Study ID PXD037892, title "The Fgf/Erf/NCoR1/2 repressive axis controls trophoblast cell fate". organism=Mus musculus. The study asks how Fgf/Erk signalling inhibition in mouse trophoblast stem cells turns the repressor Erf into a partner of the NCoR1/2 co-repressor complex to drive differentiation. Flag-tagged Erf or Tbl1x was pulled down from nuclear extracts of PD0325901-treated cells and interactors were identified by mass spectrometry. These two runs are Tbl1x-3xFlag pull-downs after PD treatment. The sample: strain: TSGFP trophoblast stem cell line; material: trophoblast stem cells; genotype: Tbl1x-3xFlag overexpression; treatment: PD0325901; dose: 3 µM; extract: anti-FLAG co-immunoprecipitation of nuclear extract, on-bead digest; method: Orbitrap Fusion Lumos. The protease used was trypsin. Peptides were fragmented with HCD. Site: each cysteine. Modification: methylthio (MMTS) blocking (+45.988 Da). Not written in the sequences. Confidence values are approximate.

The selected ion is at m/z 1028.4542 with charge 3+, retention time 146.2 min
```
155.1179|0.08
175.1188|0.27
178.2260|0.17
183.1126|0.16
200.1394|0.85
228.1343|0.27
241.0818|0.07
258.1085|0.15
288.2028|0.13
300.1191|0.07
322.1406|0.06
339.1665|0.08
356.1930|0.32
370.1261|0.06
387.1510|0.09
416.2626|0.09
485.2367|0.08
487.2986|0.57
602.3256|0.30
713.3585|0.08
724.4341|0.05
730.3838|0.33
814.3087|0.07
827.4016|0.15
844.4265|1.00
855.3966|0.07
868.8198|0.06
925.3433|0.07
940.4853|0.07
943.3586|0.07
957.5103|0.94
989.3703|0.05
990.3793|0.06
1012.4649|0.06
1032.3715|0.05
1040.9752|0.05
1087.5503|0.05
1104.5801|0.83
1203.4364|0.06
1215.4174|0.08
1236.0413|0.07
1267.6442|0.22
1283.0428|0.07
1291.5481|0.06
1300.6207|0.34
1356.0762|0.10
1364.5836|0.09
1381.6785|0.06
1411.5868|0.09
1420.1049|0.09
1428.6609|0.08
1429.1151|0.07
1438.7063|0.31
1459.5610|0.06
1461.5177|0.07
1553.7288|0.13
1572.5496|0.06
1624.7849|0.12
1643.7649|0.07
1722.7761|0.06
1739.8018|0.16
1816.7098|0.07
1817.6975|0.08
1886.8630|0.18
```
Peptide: NLQEEMEEGHFDADGNYFLNQDAQIR 99%
Modifications: none; Formula: C131H191N37O48S; Calculated monoisotopic mass: 3082.3363 Da; Matched intensity: 78%; Species: Mus musculus; Cleavage: one end was not made by the enzyme; Order not fixed by the main ion series: N1-L2, E5-E8
Labelled peaks: y1 = 175.1188; a2 = 200.1394; b2 = 228.1343; int(QE) = 258.1085; y2 = 288.2028; b3-17 = 339.1665; b3 = 356.1930; int(QEE) = 387.1510; y3 = 416.2626; b4 = 485.2367; y4 = 487.2986; y5 = 602.3256; y6-17 = 713.3585; y6 = 730.3838; y7-17 = 827.4016; y7 = 844.4265; y8-17 = 940.4853; y8 = 957.5103; b17(2+) = 990.3793; y17(2+) = 1012.4649; y18(2+) = 1040.9752; y9-17 = 1087.5503; y9 = 1104.5801; y10 = 1267.6442; y22-17(2+) = 1291.5481; y23-17(2+) = 1356.0762; y23(2+) = 1364.5836; y11 = 1381.6785; y24-17(2+) = 1420.1049; y12 = 1438.7063; y13 = 1553.7288; y14 = 1624.7849; y15-17 = 1722.7761; y15 = 1739.8018; b16 = 1816.7098; y16 = 1886.8630